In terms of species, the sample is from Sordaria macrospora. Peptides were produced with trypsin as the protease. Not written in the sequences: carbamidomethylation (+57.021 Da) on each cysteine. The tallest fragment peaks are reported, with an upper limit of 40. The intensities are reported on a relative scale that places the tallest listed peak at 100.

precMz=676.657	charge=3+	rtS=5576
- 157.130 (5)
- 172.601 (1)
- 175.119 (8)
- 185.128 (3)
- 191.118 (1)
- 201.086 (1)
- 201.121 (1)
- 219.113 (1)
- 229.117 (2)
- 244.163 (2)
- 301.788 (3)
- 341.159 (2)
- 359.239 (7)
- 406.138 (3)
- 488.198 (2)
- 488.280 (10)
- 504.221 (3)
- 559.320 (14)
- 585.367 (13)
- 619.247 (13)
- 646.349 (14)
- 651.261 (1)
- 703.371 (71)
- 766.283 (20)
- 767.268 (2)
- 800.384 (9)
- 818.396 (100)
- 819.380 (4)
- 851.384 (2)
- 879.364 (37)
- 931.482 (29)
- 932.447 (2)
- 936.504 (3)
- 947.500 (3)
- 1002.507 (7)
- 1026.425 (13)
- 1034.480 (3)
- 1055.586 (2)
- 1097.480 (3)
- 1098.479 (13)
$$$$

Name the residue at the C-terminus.
R (arginine).

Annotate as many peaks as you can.
m/z 175.119: y1
m/z 359.239: y3
m/z 488.280: y4
m/z 559.320: y5
m/z 646.349: y6
m/z 703.371: y7
m/z 818.396: y8
m/z 931.482: y9
m/z 1002.507: y10
m/z 488.198: b4
m/z 651.261: b5
m/z 766.283: b6
m/z 879.364: b7
m/z 1026.425: b8
m/z 1097.480: b9
m/z 800.384: y8-H2O
m/z 932.447: y17-NH3(2+)
m/z 185.128: int. AI
m/z 191.118: int. FA-CO
m/z 201.086: int. AE
m/z 201.121: int. DI-CO
m/z 219.113: int. FA
m/z 229.117: int. DI
m/z 341.159: int. PGW
m/z 504.221: int. PGWY
m/z 619.247: int. PGWYD

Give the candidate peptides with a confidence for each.
M(ox)PGWYDIFAIDGSAEALR (prob. 0.99)

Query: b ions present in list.
b4, b5, b6, b7, b8 and b9.